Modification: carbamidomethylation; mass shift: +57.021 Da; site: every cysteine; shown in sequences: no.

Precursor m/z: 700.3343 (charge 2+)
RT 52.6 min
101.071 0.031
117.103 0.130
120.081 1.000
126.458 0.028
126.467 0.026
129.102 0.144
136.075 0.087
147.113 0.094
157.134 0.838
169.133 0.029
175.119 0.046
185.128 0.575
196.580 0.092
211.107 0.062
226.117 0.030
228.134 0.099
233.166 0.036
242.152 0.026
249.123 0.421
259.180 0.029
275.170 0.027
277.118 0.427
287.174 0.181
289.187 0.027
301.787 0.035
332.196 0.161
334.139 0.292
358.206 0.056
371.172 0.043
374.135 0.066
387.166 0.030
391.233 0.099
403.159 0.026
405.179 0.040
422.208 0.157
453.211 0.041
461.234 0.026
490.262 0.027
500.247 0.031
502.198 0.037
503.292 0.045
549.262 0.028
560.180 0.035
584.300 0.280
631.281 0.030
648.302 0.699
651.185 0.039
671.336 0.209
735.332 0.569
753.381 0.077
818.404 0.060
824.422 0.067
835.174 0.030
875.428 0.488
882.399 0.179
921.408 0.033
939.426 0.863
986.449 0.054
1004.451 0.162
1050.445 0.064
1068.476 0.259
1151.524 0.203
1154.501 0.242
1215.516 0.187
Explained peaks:
ion	m/z
y1	147.113
y2	275.170
y3	422.208
y5	648.302
y6	735.332
y7	882.399
y8	939.426
y9	1068.476
y10	1215.516
b2	185.128
b3	332.196
b4	461.234
y1-H2O	129.102
y3-CH4SO	358.206
y3-NH3	405.179
y5-CH4SO	584.300
y5-NH3	631.281
y6-CH4SO	671.336
y7-CH4SO	818.404
y8-CH4SO	875.428
y8-H2O	921.408
y9-H2O	1050.445
b5-H2O	500.247
a2	157.134
int(FE-CO)	249.123
int(FE)	277.118
int(FEG)	334.139
int(PEM[Oxidation])	374.135
int(PEM[Oxidation]Q)	502.198
Imm-Q	101.071
Imm-F	120.081
ID: AIFEGFSPEM[Oxidation]QK
Conf.: 99%
Calculated monoisotopic mass: 1398.6490 Da
Intensity explained: 79%
Bond coverage: 9 of 11
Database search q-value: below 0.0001
Species: Sordaria macrospora
Observed mass: 1398.654 Da
Residues whose order the peaks leave open: A1-I2, P8-E9

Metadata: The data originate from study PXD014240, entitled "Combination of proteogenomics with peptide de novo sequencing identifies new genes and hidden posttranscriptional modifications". Derived from Sordaria macrospora. Sample details: strain: R19027 (wild type); genotype: wild type; genome: PRJNA391581; material: mycelium; time: 7 days; medium: BMM liquid medium; method: trypsin digestion, pH 8. enzyme=trypsin.